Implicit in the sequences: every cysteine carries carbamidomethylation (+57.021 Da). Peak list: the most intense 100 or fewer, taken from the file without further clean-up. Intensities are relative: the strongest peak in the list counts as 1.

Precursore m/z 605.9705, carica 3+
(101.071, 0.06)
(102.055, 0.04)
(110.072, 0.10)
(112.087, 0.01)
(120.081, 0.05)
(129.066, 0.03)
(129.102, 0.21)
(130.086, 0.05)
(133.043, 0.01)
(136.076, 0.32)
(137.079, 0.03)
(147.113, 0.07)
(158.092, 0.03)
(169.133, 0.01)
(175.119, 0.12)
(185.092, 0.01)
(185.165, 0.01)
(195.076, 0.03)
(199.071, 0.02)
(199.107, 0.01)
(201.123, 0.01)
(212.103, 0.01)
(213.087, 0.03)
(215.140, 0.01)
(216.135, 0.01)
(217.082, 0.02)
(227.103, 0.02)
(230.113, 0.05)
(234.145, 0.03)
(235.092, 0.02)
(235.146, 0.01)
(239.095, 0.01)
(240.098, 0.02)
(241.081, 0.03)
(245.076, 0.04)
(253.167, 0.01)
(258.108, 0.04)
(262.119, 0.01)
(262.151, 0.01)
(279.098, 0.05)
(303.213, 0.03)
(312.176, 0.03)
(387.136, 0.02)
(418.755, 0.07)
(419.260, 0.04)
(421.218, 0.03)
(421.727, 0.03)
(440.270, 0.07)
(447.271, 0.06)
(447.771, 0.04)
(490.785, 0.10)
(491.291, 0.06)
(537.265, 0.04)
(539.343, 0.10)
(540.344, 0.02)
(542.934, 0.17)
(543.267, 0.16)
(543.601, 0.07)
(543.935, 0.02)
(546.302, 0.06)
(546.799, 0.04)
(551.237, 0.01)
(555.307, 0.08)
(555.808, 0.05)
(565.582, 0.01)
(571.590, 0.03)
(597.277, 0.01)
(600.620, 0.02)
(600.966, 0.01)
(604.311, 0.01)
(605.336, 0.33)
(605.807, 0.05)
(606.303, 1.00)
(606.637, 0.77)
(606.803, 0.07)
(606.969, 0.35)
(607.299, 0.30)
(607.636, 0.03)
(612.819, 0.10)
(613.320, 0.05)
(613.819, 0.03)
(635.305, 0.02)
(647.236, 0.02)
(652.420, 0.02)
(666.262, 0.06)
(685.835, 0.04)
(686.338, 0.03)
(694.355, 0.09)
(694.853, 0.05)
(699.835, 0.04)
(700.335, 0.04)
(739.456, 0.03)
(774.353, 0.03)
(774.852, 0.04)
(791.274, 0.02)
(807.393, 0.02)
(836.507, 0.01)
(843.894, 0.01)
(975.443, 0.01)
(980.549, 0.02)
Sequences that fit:
  (carb)-KQEYDESGPSIVHRK	0.80
  K(carb)QEYDESGPSIVHRK	0.20
Localization is not certain.
Matched peaks for the first candidate:
136.076,imm. Y
129.102,y1-H2O
539.343,y4
110.072,imm. H
490.785,y9++
612.819,y11++
694.355,y12++
555.307,y10++
147.113,y1
418.755,y7++
440.270,y3
491.291,y9++ iso1
447.271,y8++
546.302,y10-H2O++
101.071,imm. Q
230.113,QE-CO internal
613.320,y11++ iso1
555.808,y10++ iso1
694.853,y12++ iso1
279.098,YD internal
130.086,y1-NH3
447.771,y8++ iso1
258.108,QE internal
102.055,imm. E
245.076,DE internal
419.260,y7++ iso1
685.835,y12-NH3++
613.819,y11++ iso2
137.079,imm. Y iso1
686.338,y12-NH3++ iso1
739.456,y6
303.213,y2
240.098,QE-H2O internal
199.071,ES-H2O internal
652.420,y5
540.344,y4 iso1
217.082,ES internal
980.549,y9
604.311,y11-NH3++
112.087,imm. R-NH3
836.507,y7
201.123,SI internal
185.092,PS internal

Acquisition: Biological source: Homo sapiens. Sample details: strain: primary erythroid progenitor (CFU-E) cells; material: whole cell lysate; clinical group: healthy donor; treatment: unstimulated, growth factor deprived; method: label-free LC-MS/MS, Q Exactive. Fragmentation was carried out by HCD.